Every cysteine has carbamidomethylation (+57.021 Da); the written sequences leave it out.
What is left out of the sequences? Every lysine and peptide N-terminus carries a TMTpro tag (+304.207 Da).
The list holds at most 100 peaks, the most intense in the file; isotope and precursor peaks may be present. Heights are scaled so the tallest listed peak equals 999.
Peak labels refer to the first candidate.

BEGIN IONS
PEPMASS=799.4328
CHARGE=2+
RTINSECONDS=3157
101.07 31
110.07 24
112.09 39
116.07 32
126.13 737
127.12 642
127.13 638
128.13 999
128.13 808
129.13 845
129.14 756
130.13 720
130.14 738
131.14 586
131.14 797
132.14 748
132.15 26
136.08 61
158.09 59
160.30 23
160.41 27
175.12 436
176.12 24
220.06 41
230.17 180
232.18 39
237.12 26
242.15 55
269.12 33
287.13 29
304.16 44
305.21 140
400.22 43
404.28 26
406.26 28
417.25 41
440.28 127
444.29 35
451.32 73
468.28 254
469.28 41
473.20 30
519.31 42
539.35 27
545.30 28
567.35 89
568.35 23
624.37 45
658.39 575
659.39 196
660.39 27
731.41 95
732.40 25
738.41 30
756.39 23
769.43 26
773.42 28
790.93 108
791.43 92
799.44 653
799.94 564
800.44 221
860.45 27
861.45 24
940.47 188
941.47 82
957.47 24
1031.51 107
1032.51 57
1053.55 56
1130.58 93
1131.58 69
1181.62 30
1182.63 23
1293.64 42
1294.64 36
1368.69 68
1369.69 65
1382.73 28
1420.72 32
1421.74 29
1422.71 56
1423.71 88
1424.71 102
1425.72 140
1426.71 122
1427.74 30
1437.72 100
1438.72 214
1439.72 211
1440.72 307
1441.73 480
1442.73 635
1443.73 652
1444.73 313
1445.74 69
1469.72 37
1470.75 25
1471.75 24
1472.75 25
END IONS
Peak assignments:
ion	m/z
reporter ion	128.13
reporter ion	129.13
reporter ion	128.13
reporter ion	131.14
reporter ion	129.14
reporter ion	132.14
reporter ion	130.14
reporter ion	126.13
reporter ion	130.13
reporter ion	127.12
reporter ion	127.13
reporter ion	131.14
y(5)+	658.39
y(1)+	175.12
b(1)+	468.28
y(5)+ M+1	659.39
b(6)+	940.47
whole tag	305.21
a(1)+	440.28
y(9)+	1031.51
y(10)+	1130.58
b(2)+	567.35
b(6)+ M+1	941.47
y(10)+ M+1	1131.58
imm Y	136.08
y(1)-NH3+	158.09
y(9)+ M+1	1032.51
b(7)+	1053.55
b(3)+	624.37
y(2)+	304.16
y(3)-NH3+	400.22
b(1)+ M+1	469.28
y(3)+	417.25
imm R-NH3	112.09
imm Q	101.07
b(8)+	1181.62
b(4)+	738.41
y(2)-NH3+	287.13
y(6)+	773.42
y(4)+	545.30
a(2)+	539.35
y(5)+ M+2	660.39
y(7)+	860.45
reporter ion	132.15
y(7)+ M+1	861.45
y(1)+ M+1	176.12
b(8)+ M+1	1182.63
y(6)-NH3+	756.39
b(2)+ M+1	568.35
Ranking:
#1 YVGNSDLQLER	99%
Modified residues: only the fixed ones; Molecular formula: C63[13C]7H113N17[15N]2O23; Calculated monoisotopic mass: 1596.8432 Da; Precursor error: +4.9 ppm; Matched intensity: 66%; Bonds covered: 10 of 10; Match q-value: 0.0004; Measured neutral mass: 1596.851 Da

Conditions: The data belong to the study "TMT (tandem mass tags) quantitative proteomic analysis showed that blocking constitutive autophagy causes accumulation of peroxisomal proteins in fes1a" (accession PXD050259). The sample originates from Arabidopsis thaliana. Experimental condition: material: seedlings; medium: MS solid medium. The peptides result from digestion with trypsin. The spectra come from Q Exactive HF, and fragmentation was by HCD.